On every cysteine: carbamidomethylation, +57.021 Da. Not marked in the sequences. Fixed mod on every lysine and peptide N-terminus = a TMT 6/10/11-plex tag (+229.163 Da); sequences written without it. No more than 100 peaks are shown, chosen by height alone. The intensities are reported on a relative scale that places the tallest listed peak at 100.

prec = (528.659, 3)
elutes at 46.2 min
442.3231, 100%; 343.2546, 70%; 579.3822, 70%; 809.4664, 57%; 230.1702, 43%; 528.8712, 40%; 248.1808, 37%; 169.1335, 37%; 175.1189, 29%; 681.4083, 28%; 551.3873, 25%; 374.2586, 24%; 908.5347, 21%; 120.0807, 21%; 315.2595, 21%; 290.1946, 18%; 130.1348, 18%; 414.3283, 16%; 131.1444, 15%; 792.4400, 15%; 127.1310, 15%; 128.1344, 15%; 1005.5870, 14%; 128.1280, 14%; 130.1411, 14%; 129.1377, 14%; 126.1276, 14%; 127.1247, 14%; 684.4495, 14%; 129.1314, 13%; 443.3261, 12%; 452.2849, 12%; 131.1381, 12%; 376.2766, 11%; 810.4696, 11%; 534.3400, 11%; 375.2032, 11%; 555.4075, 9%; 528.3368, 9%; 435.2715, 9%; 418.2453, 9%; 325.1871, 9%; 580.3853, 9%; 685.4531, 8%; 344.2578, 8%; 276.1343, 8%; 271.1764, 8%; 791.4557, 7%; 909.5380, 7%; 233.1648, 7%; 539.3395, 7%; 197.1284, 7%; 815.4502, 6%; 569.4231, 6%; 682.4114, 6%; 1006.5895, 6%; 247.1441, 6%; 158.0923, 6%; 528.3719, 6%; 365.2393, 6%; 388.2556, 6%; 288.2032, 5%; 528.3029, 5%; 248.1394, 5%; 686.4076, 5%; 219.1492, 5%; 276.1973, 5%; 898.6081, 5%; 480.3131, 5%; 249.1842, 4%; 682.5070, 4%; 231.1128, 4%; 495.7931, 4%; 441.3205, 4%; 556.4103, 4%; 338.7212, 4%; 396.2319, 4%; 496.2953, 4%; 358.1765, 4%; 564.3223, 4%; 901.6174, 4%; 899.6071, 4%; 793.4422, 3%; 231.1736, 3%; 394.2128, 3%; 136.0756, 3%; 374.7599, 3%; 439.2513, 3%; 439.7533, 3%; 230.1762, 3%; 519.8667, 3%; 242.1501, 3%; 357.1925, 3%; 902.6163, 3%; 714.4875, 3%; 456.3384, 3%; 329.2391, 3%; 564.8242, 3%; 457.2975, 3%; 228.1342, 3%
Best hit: LVHPVQFVFLR (prob. 99%)
Chemical formula: C75[13C]4H123N18[15N]O15
Intensity explained: 75%
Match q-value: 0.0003
Protein's organism: Rattus norvegicus
Neutral mass: 1582.955 Da
Residues the ladder does not order: none
What each peak is:
* 120.0807 = imm. F
* 126.1276 = reporter
* 127.1247 = reporter
* 127.1310 = reporter
* 128.1280 = reporter
* 128.1344 = reporter
* 129.1314 = reporter
* 129.1377 = reporter
* 130.1348 = reporter
* 130.1411 = reporter
* 131.1381 = reporter
* 131.1444 = reporter
* 158.0923 = y1-NH3
* 169.1335 = int(PV-CO)
* 175.1189 = y1
* 197.1284 = int(PV)
* 219.1492 = int(FV-CO)
* 228.1342 = int(VQ)
* 230.1702 = whole tag
* 231.1736 = whole tag isotope
* 247.1441 = int(FV)
* 248.1394 = int(QF-CO)
* 271.1764 = y2-NH3
* 276.1343 = int(QF)
* 288.2032 = y2
* 290.1946 = b3++
* 315.2595 = a1
* 325.1871 = int(PVQ)
* 338.7212 = b4++
* 343.2546 = b1
* 344.2578 = b1 isotope
* 375.2032 = int(VQF)
* 388.2556 = b5++
* 394.2128 = int(FVF)
* 414.3283 = a2
* 418.2453 = y3-NH3
* 435.2715 = y3
* 442.3231 = b2
* 443.3261 = b2 isotope
* 452.2849 = b6++
* 534.3400 = y4
* 551.3873 = a3
* 579.3822 = b3
* 580.3853 = b3 isotope
* 681.4083 = y5
* 682.4114 = y5 isotope
* 792.4400 = y6-NH3
* 793.4422 = y6-NH3 isotope
* 809.4664 = y6
* 810.4696 = y6 isotope
* 908.5347 = y7
* 909.5380 = y7 isotope
* 1005.5870 = y8
* 1006.5895 = y8 isotope

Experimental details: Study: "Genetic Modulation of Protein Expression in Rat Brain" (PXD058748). Taxon: Rattus norvegicus. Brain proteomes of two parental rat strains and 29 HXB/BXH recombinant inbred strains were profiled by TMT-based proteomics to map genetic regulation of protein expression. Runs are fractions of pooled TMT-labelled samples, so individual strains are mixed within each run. Experimental condition: material: whole brain. Proteolysis: trypsin. MS instrument: Orbitrap Fusion | fragmentation: HCD.